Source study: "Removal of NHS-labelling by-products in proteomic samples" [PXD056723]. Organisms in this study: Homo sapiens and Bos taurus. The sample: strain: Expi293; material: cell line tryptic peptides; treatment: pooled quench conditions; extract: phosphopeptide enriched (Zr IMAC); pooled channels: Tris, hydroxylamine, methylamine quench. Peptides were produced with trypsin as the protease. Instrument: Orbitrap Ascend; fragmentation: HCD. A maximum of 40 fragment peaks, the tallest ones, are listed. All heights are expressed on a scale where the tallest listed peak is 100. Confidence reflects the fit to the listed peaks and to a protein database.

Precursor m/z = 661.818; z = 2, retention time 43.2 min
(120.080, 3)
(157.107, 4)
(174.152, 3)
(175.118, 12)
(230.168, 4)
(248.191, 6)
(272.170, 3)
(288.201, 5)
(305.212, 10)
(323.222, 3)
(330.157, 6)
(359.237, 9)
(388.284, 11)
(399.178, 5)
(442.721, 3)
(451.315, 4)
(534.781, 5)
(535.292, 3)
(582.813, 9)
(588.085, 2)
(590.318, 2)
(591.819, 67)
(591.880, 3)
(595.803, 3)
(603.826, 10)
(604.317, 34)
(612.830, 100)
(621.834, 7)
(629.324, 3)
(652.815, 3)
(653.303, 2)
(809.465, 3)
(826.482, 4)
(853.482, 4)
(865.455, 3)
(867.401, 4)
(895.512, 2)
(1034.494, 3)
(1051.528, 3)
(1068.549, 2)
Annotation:
y1-H2O 157.11
y1 175.12
b2 330.16
y3 359.24
b3-H3PO4 399.18
precursor-H3PO4++ 612.83
precursor-H2O++ 652.82
precursor-NH3++ 653.30
y7-NH3 809.47
y7 826.48
y8-H3PO4 895.51
Suggested sequence: (+42.01)-MRS(+79.97)PVRDLAR
Assignment confidence: probable
Modified residues: acetylation on the N-terminus and phosphorylation on S3
Chemical formula: C51H92N19O18PS
Intensity explained: 40%
Cleavages seen: 4 of 9
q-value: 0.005
Source protein: Sialin (SLC17A5, Q9NRA2)
Organism: Homo sapiens
Order taken from the database: M1-R2, P4-D7, L8-A9